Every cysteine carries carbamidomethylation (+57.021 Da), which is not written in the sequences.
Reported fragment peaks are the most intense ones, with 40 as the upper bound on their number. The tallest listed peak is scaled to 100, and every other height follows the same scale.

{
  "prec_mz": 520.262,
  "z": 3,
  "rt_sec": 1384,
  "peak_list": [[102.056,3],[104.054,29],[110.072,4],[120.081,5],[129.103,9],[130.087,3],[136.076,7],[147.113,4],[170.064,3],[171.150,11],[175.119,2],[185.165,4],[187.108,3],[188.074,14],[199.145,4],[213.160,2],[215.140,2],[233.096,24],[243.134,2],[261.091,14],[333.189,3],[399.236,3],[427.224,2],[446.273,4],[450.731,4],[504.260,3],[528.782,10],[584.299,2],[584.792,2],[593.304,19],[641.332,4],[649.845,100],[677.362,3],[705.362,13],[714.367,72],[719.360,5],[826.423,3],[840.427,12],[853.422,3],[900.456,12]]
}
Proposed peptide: MELERPGGNEITRG
Posterior probability: 0.99
Modified residues: none; Calculated mass: 1557.7569 Da; Matched intensity: 75%; Protein match: Fibrinogen alpha chain (FGA, P02671); Taxon: Homo sapiens; Residues whose order the peaks leave open: P6-E10, T12-G14
Fragment matches: 102.056 is imm(E), 104.054 is imm(M), 215.140 is int(IT), 233.096 is a2, 243.134 is int(EL), 261.091 is b2, 333.189 is y3, 399.236 is int(LER), 446.273 is y4, 450.731 is y9++, 528.782 is y10++, 584.299 is y11-H2O++, 584.792 is y11-NH3++, 593.304 is y11++, 641.332 is y12-NH3++, 649.845 is y12++, 705.362 is y13-H2O++, 714.367 is y13++, 900.456 is y9

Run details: Sample source (organism): Homo sapiens. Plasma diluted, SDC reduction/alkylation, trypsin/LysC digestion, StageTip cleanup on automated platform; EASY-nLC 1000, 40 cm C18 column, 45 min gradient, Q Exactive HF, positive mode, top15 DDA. Sample details: material: blood plasma; clinical group: obesity; extract: undepleted plasma digest. Acquired with HCD fragmentation.